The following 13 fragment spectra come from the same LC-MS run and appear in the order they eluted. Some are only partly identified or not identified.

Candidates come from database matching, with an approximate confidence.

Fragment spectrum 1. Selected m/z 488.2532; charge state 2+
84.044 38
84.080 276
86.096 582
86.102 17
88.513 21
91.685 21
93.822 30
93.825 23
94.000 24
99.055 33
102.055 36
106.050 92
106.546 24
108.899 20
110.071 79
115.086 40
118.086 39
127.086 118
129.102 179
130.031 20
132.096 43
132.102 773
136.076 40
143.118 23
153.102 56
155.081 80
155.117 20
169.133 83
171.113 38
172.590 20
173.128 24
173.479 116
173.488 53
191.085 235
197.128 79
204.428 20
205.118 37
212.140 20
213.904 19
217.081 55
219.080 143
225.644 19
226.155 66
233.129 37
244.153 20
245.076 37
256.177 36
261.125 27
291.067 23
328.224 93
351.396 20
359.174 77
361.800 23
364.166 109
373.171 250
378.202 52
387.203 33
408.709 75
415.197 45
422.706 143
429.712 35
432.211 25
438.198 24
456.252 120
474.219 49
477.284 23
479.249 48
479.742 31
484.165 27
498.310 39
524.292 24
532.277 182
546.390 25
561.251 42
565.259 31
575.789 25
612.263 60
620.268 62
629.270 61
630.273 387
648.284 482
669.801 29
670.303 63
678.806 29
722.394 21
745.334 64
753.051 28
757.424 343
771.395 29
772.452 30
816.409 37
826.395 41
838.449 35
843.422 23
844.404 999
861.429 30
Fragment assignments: 844.40 b8, 132.10 y1, 86.10 immonium L/I, 648.28 b6, 630.27 b6-H2O, 84.08 immonium K-NH3, 373.17 b7++, 422.71 b8++, 364.17 b7-H2O++, 328.22 y3, 169.13 PV-CO internal, 197.13 PV internal, 745.33 b7, 217.08 TD internal, 474.22 b4, 479.25 p-H2O++, 561.25 b5, 826.40 b8-H2O, 84.04 immonium E-H2O, 816.41 a8, 245.08 DE internal, 102.06 immonium E, 479.74 p-NH3++, 212.14 b2-H2O
First choice: KTDESSPVL
Conf.: 0.95
Modifications: none; Precursor error: -0.2 ppm; Bonds covered: 5 of 8

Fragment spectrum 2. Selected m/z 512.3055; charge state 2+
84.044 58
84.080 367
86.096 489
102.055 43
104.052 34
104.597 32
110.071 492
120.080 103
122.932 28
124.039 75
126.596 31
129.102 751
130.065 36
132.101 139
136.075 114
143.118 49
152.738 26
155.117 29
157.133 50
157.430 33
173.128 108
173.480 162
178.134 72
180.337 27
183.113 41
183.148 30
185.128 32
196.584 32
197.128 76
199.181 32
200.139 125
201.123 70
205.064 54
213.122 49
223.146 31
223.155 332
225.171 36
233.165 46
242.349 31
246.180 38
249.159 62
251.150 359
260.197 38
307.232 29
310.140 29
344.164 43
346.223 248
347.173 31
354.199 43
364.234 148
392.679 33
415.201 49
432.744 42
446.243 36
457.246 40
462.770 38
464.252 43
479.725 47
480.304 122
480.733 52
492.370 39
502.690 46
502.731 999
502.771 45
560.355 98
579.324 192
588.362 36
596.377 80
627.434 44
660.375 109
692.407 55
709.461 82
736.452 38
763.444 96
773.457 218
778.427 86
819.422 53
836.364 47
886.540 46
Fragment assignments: 110.07 immonium H, 86.10 immonium L/I, 84.08 immonium K-NH3, 251.15 b2, 223.16 a2, 346.22 b3-H2O, 773.46 y7, 364.23 b3, 480.30 p-CH4SO++, 660.38 y6, 560.36 b5, 778.43 b7, 709.46 y7-CH4SO, 596.38 y6-CH4SO, 415.20 PVM[Oxidation]A internal, 886.54 y8, 464.25 y4, 344.16 PVM[Oxidation] internal, 354.20 b6++, 457.25 LPVM[Oxidation] internal, 246.18 y2, 446.24 y4-H2O, 104.05 immonium M, 347.17 M[Oxidation]AK internal
First choice: HLLPVM[Oxidation]AKV
Conf.: 0.99
Modifications: oxidation on M6; Precursor error: +1.7 ppm; Bonds covered: 6 of 8

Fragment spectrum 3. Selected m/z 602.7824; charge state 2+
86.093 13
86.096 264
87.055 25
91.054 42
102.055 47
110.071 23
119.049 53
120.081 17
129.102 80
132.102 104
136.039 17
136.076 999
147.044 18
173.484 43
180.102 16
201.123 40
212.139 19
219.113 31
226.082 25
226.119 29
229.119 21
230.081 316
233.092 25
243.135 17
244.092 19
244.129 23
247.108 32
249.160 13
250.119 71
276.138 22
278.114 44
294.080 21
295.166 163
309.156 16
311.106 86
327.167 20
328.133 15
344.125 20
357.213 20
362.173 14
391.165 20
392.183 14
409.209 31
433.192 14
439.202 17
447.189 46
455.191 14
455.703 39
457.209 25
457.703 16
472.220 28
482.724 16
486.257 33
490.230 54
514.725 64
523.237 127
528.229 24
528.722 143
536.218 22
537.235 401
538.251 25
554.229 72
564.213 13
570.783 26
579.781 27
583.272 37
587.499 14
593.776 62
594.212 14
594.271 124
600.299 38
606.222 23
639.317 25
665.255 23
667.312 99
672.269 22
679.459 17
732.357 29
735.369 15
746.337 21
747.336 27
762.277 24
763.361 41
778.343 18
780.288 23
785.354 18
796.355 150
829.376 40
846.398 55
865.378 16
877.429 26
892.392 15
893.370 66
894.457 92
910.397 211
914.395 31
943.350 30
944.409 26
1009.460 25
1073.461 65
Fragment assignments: 136.08 immonium Y, 537.24 b8++, 86.10 immonium L/I, 910.40 b7, 295.17 y2, 796.36 b6, 528.72 b8-NH3++, 594.27 p-NH3++, 132.10 y1, 667.31 b5, 894.46 y7, 311.11 b2, 554.23 b4, 250.12 NY-CO internal, 893.37 b7-NH3, 1073.46 b8, 593.78 p-H2O++, 846.40 b7-CH4SO, 490.23 b4-CH4SO, 102.06 immonium E, 447.19 b7-NH3++, 278.11 NY internal, 201.12 DI-CO internal, 455.70 b7++, 486.26 KDIE internal, 247.11 b2-CH4SO, 409.21 y3, 732.36 b6-CH4SO, 570.78 p-CH4SO++, 877.43 y7-NH3, 639.32 a5, 87.06 immonium N, 538.25 y4, 226.08 EN-H2O internal, 1009.46 b8-CH4SO, 528.23 b8-H2O++, 244.13 KD internal, 536.22 b4-H2O, 276.14 M[Oxidation]K internal, 229.12 DI internal, 357.21 KDI internal, 391.17 M[Oxidation]KD internal, 244.09 EN internal, 778.34 b6-H2O, 243.14 IE internal, 439.20 b3, 892.39 b7-H2O, 392.18 y3-NH3
First choice: YM[Oxidation]KDIENYI
Conf.: 0.99
Modifications: oxidation on M2; Precursor error: +1.7 ppm; Bonds covered: 7 of 8

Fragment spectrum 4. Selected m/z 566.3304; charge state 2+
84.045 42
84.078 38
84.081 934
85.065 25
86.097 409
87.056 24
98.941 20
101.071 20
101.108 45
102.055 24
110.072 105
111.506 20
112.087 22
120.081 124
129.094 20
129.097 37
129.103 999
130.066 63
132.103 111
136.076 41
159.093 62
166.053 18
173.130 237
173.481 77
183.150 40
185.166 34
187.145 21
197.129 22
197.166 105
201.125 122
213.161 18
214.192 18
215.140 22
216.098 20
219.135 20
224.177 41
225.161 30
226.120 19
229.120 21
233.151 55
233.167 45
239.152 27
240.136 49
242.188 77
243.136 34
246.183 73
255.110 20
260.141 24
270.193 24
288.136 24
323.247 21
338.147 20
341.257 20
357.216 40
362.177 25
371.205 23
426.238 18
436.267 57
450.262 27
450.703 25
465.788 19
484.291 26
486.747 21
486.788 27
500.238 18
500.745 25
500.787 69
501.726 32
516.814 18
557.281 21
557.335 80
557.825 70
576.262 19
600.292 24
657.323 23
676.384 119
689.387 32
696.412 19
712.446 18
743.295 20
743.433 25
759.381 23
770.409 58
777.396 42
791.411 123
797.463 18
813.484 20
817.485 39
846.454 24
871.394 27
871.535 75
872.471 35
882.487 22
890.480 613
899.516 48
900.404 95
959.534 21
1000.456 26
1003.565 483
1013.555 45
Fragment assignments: 84.08 immonium K-NH3, 890.48 y7, 1003.57 y8, 86.10 immonium L/I, 791.41 y6, 676.38 y5, 132.10 y1, 242.19 b2, 557.83 p-NH3++, 500.79 b8++, 159.09 immonium W, 233.15 y2, 899.52 b7, 101.11 a1, 224.18 b2-H2O, 872.47 y7-H2O, 225.16 b2-NH3, 450.26 b7++, 484.29 LVDR internal, 371.21 VDR internal, 882.49 b7-NH3, 112.09 immonium R-NH3, 215.14 y2-H2O, 323.25 b3-H2O, 341.26 b3, 696.41 b6-NH3, 214.19 a2
First choice: KLVDRTWTL
Conf.: 0.99
Modifications: none; Precursor error: +1.3 ppm; Bonds covered: 6 of 8

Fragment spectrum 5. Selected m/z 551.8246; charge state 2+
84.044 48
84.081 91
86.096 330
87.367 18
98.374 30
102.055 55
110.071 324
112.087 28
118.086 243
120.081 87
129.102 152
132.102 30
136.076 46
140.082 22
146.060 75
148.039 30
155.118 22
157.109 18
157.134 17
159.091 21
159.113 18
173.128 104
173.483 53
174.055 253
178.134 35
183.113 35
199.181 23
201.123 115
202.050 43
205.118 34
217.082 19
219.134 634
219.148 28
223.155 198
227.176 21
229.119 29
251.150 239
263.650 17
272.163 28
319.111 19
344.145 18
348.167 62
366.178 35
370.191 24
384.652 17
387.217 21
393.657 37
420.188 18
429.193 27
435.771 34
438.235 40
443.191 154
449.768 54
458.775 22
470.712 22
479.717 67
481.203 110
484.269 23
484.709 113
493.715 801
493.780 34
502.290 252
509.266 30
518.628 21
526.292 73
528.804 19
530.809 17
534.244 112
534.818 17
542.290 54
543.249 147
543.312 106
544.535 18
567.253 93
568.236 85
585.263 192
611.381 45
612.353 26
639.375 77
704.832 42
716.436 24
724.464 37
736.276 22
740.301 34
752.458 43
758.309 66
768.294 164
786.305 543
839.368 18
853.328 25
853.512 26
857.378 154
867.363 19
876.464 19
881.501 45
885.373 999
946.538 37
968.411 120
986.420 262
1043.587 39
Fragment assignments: 86.10 immonium L/I, 118.09 y1, 639.38 b5-NH3, 526.29 b4-NH3, 102.06 immonium E, 449.77 b7++, 84.04 immonium E-H2O, 881.50 b7-NH3, 752.46 b6-NH3, 946.54 y8, 205.12 y2, 272.16 b4++, 112.09 immonium R-NH3, 370.19 b3-NH3, 716.44 y6, 387.22 b3, 263.65 b4-NH3++
First choice: RMVRLLESV
Conf.: 0.90
Modifications: none; Precursor error: +1.6 ppm; Bonds covered: 5 of 8

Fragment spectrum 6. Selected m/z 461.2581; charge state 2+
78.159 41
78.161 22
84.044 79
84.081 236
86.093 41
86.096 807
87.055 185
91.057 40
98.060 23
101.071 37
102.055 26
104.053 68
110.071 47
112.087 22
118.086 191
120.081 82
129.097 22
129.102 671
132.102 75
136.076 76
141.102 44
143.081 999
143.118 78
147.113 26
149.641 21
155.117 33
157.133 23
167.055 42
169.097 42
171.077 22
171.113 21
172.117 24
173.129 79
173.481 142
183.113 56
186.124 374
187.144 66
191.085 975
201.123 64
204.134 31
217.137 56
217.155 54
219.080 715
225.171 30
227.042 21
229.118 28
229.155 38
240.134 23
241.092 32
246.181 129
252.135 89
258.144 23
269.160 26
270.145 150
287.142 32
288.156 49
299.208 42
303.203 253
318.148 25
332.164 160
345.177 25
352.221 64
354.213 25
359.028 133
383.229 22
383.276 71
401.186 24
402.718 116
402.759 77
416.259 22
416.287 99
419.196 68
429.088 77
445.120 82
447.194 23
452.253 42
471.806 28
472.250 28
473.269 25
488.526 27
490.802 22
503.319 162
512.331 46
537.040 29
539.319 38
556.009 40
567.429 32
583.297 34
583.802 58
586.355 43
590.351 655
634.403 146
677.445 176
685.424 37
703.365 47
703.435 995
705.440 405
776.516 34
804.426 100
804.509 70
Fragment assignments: 703.44 y7, 191.09 a2, 86.10 immonium L/I, 219.08 b2, 590.35 y6, 186.12 GK internal, 303.20 y3, 84.08 immonium K-NH3, 118.09 y1, 503.32 y5, 332.16 b3, 270.15 LSS-H2O internal, 246.18 y2, 402.72 b8++, 804.43 b8, 416.29 y4, 173.13 LS-CO internal, 143.12 LG-CO internal, 104.05 immonium M, 419.20 b4, 352.22 y7++, 201.12 LS internal, 183.11 LS-H2O internal, 288.16 LSS internal, 299.21 LGK internal, 452.25 p-H2O++, 229.16 y2-NH3, 685.42 y7-H2O, 345.18 SSLG internal, 401.19 b4-H2O, 240.13 SLG-H2O internal, 258.14 SLG internal, 171.11 LG internal
First choice: SMLSSLGKV
Conf.: 0.99
Modifications: none; Precursor error: +1.7 ppm; Bonds covered: 7 of 8

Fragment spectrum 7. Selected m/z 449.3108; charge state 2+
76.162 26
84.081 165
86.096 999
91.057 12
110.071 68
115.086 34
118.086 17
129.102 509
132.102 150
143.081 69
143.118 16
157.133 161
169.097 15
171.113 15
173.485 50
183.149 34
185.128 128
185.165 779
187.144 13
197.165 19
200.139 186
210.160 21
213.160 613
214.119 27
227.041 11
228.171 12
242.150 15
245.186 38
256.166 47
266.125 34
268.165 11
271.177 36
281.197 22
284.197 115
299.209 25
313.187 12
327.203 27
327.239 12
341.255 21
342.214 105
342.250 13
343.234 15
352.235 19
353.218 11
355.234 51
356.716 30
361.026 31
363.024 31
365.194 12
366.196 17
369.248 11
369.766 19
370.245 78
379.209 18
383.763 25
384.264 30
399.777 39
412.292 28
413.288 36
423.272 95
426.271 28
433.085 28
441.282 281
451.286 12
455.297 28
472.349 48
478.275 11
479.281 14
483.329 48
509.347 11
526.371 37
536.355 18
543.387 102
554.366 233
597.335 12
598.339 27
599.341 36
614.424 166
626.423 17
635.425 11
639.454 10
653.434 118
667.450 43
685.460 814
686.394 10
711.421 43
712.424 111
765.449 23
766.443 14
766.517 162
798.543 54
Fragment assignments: 86.10 immonium L/I, 685.46 y7, 185.17 a2, 213.16 b2, 554.37 b6, 200.14 AK internal, 614.42 y6, 84.08 immonium K-NH3, 766.52 b8, 157.13 LA-CO internal, 132.10 y1, 185.13 LA internal, 653.43 b7, 284.20 b3, 342.21 AAAK internal, 543.39 y5, 370.25 AAKV internal, 143.08 AA internal, 798.54 y8, 355.23 b4, 472.35 y4, 256.17 LAA internal, 399.78 y8++, 245.19 y2, 526.37 a6, 271.18 AAK internal, 115.09 AA-CO internal, 412.29 AKVI internal, 426.27 b5, 327.20 LAAA internal, 214.12 AAA internal, 299.21 AKV internal, 383.76 b8++, 341.26 KVI internal, 536.36 b6-H2O, 343.23 y7++, 228.17 KV internal, 327.24 a4, 635.43 b7-H2O
First choice: VLAAAKVIL
Conf.: 0.99
Modifications: none; Precursor error: +1.3 ppm; Bonds covered: 8 of 8

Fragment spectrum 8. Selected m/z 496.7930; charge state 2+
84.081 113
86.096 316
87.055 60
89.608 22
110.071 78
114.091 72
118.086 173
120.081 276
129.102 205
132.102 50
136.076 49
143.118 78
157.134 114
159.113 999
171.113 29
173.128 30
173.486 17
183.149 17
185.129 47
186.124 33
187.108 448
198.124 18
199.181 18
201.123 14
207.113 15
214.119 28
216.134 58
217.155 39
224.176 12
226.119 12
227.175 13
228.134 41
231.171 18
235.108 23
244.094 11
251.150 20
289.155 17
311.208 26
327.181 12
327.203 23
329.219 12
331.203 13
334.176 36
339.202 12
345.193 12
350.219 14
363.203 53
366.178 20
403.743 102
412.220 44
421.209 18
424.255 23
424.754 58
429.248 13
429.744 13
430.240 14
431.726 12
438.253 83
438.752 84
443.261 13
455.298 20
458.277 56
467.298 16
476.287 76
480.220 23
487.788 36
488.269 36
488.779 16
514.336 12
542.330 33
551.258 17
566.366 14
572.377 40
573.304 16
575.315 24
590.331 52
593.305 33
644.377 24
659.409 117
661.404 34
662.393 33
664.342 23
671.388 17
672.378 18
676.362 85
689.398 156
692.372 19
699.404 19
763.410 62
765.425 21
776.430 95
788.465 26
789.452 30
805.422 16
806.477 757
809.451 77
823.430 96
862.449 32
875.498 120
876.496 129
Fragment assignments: 159.11 a2, 806.48 y7, 187.11 b2, 86.10 immonium L/I, 120.08 immonium F, 118.09 y1, 875.50 b8, 659.41 y6, 84.08 immonium K-NH3, 403.74 y7++, 776.43 b7, 438.75 b8++ iso1, 438.25 b8++, 476.29 FSKI internal, 87.06 immonium N, 216.13 SK internal, 363.20 FSK internal, 228.13 IN internal, 572.38 y5, 217.16 y2, 487.79 p-H2O++, 334.18 b3, 662.39 b6, 186.12 NV-CO internal, 789.45 y7-NH3, 214.12 NV internal, 788.47 y7-H2O, 311.21 SKI-H2O internal, 644.38 b6-H2O, 235.11 FS internal, 327.20 INV internal, 455.30 KINV internal, 198.12 SK-H2O internal, 421.21 b4, 207.11 FS-CO internal, 429.74 b8-NH3++, 443.26 SKIN internal, 429.25 b8-H2O++, 329.22 SKI internal, 345.19 FSK-H2O internal
First choice: SVFSKINVV
Conf.: 0.99
Modifications: none; Precursor error: +1.2 ppm; Bonds covered: 6 of 8
Likely also present: ALNEVHLVV (2+, m/z 497.29): 185.13 b2, 467.30 y4, 566.37 y5, 664.34 b6, 809.45 y7, 876.50 b8

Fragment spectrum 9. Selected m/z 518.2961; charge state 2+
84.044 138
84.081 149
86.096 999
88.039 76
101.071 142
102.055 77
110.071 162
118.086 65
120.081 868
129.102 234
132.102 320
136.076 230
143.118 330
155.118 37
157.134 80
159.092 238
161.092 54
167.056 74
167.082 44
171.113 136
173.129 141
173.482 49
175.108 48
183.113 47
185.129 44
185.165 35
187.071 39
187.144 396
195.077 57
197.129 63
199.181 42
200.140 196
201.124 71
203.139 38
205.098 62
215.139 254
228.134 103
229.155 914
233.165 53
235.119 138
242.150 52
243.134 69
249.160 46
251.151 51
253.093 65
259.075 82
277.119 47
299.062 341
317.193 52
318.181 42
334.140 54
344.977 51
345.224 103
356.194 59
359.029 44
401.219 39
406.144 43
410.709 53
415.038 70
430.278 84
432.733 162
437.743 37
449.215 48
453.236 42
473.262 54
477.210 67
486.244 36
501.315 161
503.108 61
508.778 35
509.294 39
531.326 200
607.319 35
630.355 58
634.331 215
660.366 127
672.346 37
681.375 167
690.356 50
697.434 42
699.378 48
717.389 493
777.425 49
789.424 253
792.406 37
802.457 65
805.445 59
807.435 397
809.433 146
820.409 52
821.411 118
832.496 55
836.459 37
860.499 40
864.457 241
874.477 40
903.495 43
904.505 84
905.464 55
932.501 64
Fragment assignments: 86.10 immonium L/I, 229.16 y2, 807.44 b7, 132.10 y1, 789.42 b7-H2O, 110.07 immonium H, 101.07 a1, 84.04 immonium Q-NH3, 88.04 immonium D, 477.21 b4-NH3, 242.15 b2, 690.36 b6-H2O, 509.29 p-H2O++, 607.32 b5
First choice: QLHDITVPL
Conf.: 0.98
Modifications: none; Precursor error: +1.5 ppm; Bonds covered: 4 of 8
Likely also present: NLQPHIVCI (2+, m/z 518.79): 228.13 b2, 356.19 b3, 681.38 y6, 802.46 b7, 809.43 y7, 905.46 b8

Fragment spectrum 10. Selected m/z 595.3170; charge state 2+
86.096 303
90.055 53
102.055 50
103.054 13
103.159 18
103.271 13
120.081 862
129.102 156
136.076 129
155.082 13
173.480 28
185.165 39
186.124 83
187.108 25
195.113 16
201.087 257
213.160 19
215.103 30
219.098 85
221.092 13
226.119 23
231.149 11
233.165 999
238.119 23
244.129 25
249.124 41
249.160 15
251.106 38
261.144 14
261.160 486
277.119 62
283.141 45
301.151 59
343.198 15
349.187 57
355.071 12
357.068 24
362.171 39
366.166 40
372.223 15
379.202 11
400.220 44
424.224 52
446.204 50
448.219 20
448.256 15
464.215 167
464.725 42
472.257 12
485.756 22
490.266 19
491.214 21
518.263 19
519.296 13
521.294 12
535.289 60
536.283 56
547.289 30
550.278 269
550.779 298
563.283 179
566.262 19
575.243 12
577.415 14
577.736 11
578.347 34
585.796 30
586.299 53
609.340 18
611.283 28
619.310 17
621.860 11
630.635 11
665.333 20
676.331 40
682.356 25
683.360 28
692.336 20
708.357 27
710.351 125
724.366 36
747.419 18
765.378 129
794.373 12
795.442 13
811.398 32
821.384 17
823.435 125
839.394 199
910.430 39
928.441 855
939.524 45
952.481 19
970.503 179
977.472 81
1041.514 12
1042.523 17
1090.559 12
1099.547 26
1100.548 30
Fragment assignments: 86.10 immonium L/I, 977.47 y8, 939.52 b8, 185.17 a2, 251.11 y2, 213.16 b2, 747.42 y6, 1090.56 y9
First choice: VLDDNRLLTM
Conf.: 0.80
Could also be: something else (0.20)
Likely also present: FIYGKDVFEA (2+, m/z 594.80): 90.06 y1, 219.10 y2, 261.16 b2, 366.17 y3, 424.22 b3, 609.34 b5, 708.36 y6, 724.37 b6, 765.38 y7, 823.44 b7, 928.44 y8, 970.50 b8, 1099.55 b9

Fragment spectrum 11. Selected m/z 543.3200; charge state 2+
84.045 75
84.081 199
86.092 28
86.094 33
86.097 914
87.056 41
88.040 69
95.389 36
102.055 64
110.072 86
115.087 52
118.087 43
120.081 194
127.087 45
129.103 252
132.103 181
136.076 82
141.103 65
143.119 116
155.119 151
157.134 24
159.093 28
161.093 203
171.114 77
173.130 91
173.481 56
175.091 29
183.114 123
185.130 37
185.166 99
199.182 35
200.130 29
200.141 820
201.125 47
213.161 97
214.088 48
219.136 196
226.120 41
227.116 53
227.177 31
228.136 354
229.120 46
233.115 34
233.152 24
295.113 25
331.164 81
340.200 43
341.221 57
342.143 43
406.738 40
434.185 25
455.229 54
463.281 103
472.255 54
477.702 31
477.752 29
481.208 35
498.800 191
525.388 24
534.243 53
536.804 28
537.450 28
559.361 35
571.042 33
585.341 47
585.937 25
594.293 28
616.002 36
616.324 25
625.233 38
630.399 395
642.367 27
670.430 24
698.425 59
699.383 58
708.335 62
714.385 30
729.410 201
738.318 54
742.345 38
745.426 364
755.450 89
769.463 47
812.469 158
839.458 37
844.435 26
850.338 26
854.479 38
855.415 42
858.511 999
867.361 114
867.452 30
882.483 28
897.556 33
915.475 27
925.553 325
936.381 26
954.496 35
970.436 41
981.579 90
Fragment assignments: 858.51 y8, 86.10 immonium L/I, 200.14 a2, 630.40 y6, 745.43 y7, 228.14 b2, 925.55 b8, 161.09 y2, 498.80 b9++, 812.47 b7, 463.28 b8++, 88.04 immonium D, 699.38 b6, 341.22 b3, 472.26 LDSR internal, 201.13 LD-CO internal, 229.12 LD internal, 87.06 a1, 406.74 b7++, 185.13 IA internal, 199.18 IL-CO internal, 897.56 a8, 227.18 IL internal, 157.13 IA-CO internal
First choice: NILDSRLIAA
Conf.: 0.99
Modifications: none; Precursor error: +1.3 ppm; Bonds covered: 7 of 9
Likely also present: HLDDINFDV (2+, m/z 544.26): 118.09 y1, 233.12 y2, 481.21 b4, 594.29 b5, 708.34 b6, 970.44 b8

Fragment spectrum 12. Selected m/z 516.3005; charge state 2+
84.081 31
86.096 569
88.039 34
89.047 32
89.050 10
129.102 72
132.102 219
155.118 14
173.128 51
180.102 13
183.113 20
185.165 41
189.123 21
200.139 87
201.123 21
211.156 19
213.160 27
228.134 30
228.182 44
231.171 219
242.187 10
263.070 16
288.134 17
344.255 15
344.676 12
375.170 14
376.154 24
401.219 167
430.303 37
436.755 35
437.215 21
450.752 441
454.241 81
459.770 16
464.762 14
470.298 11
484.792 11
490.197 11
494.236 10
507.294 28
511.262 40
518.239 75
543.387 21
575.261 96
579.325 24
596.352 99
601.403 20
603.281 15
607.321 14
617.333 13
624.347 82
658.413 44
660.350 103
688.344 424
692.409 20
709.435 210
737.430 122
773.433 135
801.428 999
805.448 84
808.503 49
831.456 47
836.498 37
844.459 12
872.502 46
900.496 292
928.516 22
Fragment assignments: 801.43 b7, 86.10 immonium L/I, 450.75 b8++, 688.34 b6, 900.50 b8, 132.10 y1, 231.17 y2, 401.22 b7++, 773.43 a7, 737.43 b7-CH4SO, 660.35 a6, 575.26 b5, 624.35 b6-CH4SO, 454.24 b4-CH4SO, 518.24 b4, 872.50 a8, 228.18 a2, 511.26 b5-CH4SO, 836.50 b8-CH4SO, 88.04 immonium D, 507.29 p-H2O++, 213.16 y2-H2O, 288.13 b5++, 263.07 M[Oxidation]D internal, 344.26 y3, 344.68 b6++
First choice: RVM[Oxidation]DGLLVI
Conf.: 0.99
Modifications: oxidation on M3; Precursor error: +1.9 ppm; Bonds covered: 5 of 8
Likely also present: NLM[Oxidation]DIKIGL (2+, m/z 516.79): 189.12 y2, 228.13 b2, 375.17 b3, 430.30 y4, 490.20 b4, 543.39 y5, 603.28 b5, 658.41 y6, 805.45 y7, 844.46 b7

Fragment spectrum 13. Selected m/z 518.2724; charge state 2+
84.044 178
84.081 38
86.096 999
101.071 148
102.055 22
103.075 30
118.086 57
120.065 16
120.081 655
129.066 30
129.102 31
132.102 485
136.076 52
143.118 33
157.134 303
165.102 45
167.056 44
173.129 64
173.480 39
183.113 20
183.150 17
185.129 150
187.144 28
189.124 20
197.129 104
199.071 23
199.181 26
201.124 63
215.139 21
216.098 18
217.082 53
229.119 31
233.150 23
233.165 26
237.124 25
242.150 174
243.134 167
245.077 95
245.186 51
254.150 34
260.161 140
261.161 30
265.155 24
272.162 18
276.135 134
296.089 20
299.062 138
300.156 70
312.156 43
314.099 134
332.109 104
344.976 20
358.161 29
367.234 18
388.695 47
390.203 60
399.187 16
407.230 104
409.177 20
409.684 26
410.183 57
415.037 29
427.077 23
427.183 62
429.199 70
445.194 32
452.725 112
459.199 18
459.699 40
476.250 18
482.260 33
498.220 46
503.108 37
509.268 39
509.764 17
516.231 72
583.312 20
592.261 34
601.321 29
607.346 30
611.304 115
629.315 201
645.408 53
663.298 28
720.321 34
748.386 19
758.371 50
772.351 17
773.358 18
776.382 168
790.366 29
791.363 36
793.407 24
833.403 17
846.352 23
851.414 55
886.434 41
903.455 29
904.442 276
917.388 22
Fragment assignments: 86.10 immonium L/I, 120.08 immonium F, 132.10 y1, 157.13 AL-CO internal, 904.44 b8, 629.32 b6, 84.04 immonium E-H2O, 242.15 LQ internal, 776.38 y7-NH3, 243.13 b2, 185.13 AL internal, 101.07 immonium Q, 276.14 QF internal, 611.30 b6-H2O, 407.23 y3, 516.23 b5, 201.12 ID-CO internal, 427.18 b4-H2O, 390.20 y3-NH3, 498.22 b5-H2O, 886.43 b8-H2O, 509.27 p-H2O++, 254.15 SAL-H2O internal, 445.19 b4, 229.12 ID internal, 261.16 y2-H2O, 358.16 b3, 601.32 a6, 793.41 y7, 102.06 a1, 215.14 a2, 272.16 SAL internal, 509.76 p-NH3++
First choice: EIDSALQFI
Conf.: 0.80
Could also be: LATVEDFQI (0.05)

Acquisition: Species sampled: Homo sapiens. HLA-I complexes from SK-N-MC/HLA-A*02:01 cells were immunoprecipitated (bb7.2 then w6/32) and acid-eluted. Peptides were fractionated on monolithic C18 RP-HPLC into pools, then analysed label-free on an Orbitrap Fusion. Experimental condition: run type: fraction series; strain: SK-N-MC expressing HLA-A*02:01; material: cells; health: Ewing sarcoma; treatment: interferon gamma; dose: 100 IU/mL; time: 24 h; extract: HLA class I peptides (bb7.2 immunoprecipitation); fraction: 3. Proteolytic digestion was not part of the sample preparation. Fragmentation was carried out by HCD, with Orbitrap Fusion as the instrument.